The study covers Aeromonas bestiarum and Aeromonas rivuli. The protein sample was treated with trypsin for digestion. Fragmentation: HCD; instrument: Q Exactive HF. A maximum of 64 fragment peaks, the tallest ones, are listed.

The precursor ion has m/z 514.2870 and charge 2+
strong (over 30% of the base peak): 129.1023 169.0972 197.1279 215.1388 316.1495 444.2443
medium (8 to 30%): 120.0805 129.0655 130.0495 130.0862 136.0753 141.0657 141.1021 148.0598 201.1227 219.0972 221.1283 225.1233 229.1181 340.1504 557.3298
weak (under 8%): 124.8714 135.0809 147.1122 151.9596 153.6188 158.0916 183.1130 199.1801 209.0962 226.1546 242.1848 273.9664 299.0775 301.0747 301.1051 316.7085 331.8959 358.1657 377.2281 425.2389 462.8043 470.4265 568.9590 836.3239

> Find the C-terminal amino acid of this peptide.
That is glutamate (E).

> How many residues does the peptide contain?
Its length is 9 residues.

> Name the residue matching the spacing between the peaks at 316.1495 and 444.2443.
The gap equals 128.0948 and corresponds to lysine (K), which has a residue mass of 128.0950.

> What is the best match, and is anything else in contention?
- ELDLIKPAE (99%)

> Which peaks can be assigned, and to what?
a2	215.1388
y3	316.1495
y4	444.2443
y1	148.0598
b2-H2O	225.1233
y1-H2O	130.0495
b3-H2O	340.1504
y2	219.0972
y5	557.3298